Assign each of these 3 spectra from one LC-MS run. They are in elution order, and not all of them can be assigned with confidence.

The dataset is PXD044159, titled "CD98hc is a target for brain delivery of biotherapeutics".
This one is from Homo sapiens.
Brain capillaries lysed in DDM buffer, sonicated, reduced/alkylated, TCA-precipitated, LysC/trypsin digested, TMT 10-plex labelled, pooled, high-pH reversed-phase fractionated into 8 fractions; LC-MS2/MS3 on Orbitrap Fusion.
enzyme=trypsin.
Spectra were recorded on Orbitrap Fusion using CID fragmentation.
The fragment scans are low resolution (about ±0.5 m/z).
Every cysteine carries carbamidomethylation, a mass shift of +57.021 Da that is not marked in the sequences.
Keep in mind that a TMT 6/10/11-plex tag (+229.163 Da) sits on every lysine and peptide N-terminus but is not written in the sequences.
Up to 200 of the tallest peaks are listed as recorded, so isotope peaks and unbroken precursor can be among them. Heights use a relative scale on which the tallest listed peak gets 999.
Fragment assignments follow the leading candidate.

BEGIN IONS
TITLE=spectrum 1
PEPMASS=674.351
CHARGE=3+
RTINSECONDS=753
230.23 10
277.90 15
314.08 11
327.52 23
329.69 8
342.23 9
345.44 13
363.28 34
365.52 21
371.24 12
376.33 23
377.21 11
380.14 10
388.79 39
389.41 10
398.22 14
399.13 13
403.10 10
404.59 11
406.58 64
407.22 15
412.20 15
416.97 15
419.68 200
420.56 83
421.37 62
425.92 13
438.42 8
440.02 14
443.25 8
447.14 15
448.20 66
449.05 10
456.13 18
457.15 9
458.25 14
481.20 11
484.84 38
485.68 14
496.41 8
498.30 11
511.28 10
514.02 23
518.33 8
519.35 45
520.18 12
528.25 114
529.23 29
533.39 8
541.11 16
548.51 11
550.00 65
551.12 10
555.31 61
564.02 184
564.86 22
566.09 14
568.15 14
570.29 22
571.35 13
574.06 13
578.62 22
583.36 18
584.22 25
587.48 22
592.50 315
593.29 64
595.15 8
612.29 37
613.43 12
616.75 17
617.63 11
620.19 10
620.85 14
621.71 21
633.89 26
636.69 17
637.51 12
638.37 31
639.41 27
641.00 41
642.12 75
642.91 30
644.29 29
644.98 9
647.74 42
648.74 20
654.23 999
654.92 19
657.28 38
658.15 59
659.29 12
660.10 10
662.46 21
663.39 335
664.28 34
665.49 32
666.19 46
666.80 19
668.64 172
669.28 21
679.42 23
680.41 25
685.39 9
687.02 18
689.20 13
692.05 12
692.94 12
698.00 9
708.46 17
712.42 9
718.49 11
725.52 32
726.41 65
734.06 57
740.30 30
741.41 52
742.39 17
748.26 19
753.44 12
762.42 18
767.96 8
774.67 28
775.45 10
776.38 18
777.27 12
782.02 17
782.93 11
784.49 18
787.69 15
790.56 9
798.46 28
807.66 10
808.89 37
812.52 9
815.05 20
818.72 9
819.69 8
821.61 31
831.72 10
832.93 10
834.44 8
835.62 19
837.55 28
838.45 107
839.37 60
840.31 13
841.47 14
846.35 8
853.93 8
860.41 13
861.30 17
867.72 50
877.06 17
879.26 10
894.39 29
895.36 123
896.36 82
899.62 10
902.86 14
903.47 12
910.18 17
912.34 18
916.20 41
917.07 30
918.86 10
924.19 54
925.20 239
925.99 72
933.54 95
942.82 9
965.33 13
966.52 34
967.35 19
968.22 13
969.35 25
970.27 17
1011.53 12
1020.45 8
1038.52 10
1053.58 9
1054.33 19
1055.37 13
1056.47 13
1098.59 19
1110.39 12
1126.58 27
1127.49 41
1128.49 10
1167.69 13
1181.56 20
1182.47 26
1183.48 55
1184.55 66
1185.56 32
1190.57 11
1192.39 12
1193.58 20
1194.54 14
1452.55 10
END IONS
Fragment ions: {"419.68": "y8++", "448.20": "y9++", "528.25": "b9++", "555.31": "y5+", "564.02": "b10++", "592.50": "b11++", "612.29": "y6+", "613.43": "y6+ isotope", "654.23": "b4+", "668.64": "parent-H2O+++", "741.41": "y16++", "838.45": "y8+", "839.37": "y8+ isotope", "894.39": "b7-NH3+", "895.36": "y9+", "896.36": "y9+ isotope", "966.52": "y10+", "967.35": "y10+ isotope", "1126.58": "b10+", "1183.48": "b11+"}
Top hit: RGPNGEAGSAGP(+15.99)P(+15.99)GPP(+15.99)GLR 0.70
Neutral mass: 2020.031 Da

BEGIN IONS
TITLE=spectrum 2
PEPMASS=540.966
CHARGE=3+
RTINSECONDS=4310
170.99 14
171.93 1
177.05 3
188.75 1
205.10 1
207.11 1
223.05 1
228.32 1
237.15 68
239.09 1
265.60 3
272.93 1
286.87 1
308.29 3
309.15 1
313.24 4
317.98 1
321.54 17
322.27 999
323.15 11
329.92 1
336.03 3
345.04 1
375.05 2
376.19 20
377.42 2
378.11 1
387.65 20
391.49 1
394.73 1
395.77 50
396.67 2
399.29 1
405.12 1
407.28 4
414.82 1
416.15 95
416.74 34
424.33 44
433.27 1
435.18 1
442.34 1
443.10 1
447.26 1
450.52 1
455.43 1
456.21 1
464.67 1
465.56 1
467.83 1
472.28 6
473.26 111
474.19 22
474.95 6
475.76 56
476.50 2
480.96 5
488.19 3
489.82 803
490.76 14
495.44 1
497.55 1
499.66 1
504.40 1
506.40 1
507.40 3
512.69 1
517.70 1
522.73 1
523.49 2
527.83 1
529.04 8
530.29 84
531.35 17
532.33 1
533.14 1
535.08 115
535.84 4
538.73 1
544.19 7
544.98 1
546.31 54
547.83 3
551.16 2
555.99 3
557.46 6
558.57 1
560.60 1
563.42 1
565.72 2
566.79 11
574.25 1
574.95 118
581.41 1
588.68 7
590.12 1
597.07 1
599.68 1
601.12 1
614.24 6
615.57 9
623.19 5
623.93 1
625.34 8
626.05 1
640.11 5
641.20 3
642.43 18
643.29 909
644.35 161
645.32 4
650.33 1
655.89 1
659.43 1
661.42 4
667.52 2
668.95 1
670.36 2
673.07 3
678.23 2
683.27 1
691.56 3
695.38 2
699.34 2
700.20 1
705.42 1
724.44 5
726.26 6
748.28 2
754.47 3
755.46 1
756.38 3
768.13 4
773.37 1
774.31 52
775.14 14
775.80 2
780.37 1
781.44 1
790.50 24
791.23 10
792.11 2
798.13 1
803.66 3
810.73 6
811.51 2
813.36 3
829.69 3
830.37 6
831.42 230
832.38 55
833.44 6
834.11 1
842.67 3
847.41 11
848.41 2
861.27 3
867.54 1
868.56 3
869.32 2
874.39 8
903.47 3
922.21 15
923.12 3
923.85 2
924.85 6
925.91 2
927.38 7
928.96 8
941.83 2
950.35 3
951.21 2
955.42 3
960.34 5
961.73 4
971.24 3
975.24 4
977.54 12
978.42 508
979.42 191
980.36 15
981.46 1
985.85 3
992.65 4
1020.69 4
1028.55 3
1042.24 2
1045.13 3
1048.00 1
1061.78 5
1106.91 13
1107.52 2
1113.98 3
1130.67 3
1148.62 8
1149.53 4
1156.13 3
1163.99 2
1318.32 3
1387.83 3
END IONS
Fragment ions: {"237.15": "y2++", "322.27": "y4++ or b5++", "395.77": "y5++", "416.15": "b2+ or b7++", "424.33": "y6++", "473.26": "y2+", "474.19": "y2+ isotope", "489.82": "y7++ or b8++", "530.29": "y3+", "531.35": "y3+ isotope", "535.08": "parent-H2O+++", "546.31": "b9++", "574.95": "b10++", "643.29": "y4+ or b5+", "774.31": "b6+", "775.14": "b6+ isotope", "790.50": "y5+", "831.42": "b7+", "832.38": "b7+ isotope", "978.42": "y7+ or b8+"}
Top hit: GQ(+0.98)AGVMGFP(+15.99)GPK 0.99
Calculated mass: 1619.8747 Da
Protein match: Collagen alpha-1(I) chain (COL1A1, P02452)
Neutral mass: 1619.876 Da

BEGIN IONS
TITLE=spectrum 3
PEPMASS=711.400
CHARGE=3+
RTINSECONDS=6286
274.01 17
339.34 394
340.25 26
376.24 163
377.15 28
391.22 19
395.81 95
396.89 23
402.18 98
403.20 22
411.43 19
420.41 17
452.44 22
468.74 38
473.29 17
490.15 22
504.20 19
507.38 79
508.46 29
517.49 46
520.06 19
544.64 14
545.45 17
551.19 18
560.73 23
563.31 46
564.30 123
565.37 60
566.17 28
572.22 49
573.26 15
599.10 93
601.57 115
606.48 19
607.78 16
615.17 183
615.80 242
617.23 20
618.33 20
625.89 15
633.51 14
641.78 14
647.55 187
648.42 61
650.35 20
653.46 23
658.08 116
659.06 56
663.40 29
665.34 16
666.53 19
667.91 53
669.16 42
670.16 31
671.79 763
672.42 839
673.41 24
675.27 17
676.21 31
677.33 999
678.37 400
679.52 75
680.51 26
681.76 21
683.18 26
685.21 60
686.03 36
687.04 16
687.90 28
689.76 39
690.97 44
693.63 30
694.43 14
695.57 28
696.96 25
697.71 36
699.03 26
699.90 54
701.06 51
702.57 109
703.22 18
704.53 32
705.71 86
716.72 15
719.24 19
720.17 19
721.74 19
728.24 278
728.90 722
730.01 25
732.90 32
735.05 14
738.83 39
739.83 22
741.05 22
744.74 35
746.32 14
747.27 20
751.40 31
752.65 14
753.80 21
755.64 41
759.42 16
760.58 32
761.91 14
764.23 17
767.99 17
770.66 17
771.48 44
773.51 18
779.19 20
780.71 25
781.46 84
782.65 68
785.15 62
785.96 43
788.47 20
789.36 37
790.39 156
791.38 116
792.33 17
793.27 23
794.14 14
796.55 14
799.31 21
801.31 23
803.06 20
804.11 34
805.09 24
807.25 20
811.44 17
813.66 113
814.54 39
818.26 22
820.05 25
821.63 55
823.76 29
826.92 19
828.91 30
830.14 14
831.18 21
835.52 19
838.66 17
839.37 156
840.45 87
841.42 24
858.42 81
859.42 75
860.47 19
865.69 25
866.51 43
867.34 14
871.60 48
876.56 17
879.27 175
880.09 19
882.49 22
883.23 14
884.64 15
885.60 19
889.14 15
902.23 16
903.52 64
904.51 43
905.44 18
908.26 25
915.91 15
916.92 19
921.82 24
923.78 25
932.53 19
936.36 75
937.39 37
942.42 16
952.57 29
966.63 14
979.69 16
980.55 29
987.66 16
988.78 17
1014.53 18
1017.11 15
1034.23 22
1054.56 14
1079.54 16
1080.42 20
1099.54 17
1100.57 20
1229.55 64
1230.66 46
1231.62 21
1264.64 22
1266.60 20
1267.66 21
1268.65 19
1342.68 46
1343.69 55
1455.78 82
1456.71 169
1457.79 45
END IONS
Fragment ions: {"339.34": "y4++", "376.24": "y1+", "377.15": "y1+ isotope", "395.81": "y5++", "402.18": "b2+", "403.20": "b2+ isotope", "507.38": "y2+", "508.46": "y2+ isotope", "564.30": "y3+", "565.37": "y3+ isotope", "572.22": "b4+", "573.26": "b4+ isotope", "599.10": "y9++", "615.80": "b11++", "647.55": "y10++", "671.79": "b12++", "677.33": "y4+", "678.37": "y4+ isotope", "705.71": "parent-H2O+++", "728.90": "b13++", "790.39": "y5+", "813.66": "b15++", "839.37": "b7+", "840.45": "b7+ isotope", "879.27": "b16++", "903.52": "y6+", "904.51": "y6+ isotope", "936.36": "b8+", "937.39": "b8+ isotope", "1229.55": "b11+", "1230.66": "b11+ isotope", "1342.68": "b12+", "1455.78": "b13+"}
Top hit: GDP(+15.99)GPP(+15.99)GPPPVILP(+15.99)GMK 0.70
Neutral mass: 2131.178 Da